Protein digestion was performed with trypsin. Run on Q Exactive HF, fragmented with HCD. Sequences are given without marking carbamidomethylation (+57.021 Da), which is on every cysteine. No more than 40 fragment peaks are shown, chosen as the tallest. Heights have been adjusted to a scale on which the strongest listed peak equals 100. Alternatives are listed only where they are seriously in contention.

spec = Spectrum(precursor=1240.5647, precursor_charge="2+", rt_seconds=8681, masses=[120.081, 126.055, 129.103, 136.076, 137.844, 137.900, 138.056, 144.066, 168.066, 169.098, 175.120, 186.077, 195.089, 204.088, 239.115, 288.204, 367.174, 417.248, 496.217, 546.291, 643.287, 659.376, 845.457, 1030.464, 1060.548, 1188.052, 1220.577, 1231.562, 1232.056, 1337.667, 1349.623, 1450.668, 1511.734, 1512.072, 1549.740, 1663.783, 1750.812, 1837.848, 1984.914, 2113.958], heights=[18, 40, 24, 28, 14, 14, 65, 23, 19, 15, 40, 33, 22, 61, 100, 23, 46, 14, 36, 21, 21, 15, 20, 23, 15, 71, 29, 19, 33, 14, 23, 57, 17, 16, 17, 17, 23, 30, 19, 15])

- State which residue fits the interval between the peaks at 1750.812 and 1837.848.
  With a residue mass of 87.032, serine (S) matches the gap of 87.036.

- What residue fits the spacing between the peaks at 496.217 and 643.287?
  With a residue mass of 147.068, phenylalanine (F) matches the gap of 147.070.

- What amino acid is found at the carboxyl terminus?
  Arginine [R].

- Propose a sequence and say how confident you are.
  THQEFSSNVTECSQWIEELR (very high)

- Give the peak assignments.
  120.081 is imm(F), 175.120 is y1, 239.115 is b2, 288.204 is y2, 367.174 is b3, 417.248 is y3, 496.217 is b4, 546.291 is y4, 643.287 is b5, 659.376 is y5, 845.457 is y6, 1030.464 is b9, 1060.548 is y8, 1220.577 is y9, 1231.562 is precursor-H2O++, 1232.056 is precursor-NH3++, 1349.623 is y10, 1450.668 is y11, 1549.740 is y12, 1663.783 is y13, 1750.812 is y14, 1837.848 is y15, 1984.914 is y16, 2113.958 is y17

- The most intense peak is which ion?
  m/z 239.115 corresponds to b2, i.e. the first 2 residues (TH), charge 1+.

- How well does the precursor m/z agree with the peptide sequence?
  m/z (calc) = 1240.5610; error = +3.0 ppm.

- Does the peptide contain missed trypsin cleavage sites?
  No, none.

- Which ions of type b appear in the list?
  b2, b3, b4, b5 and b9.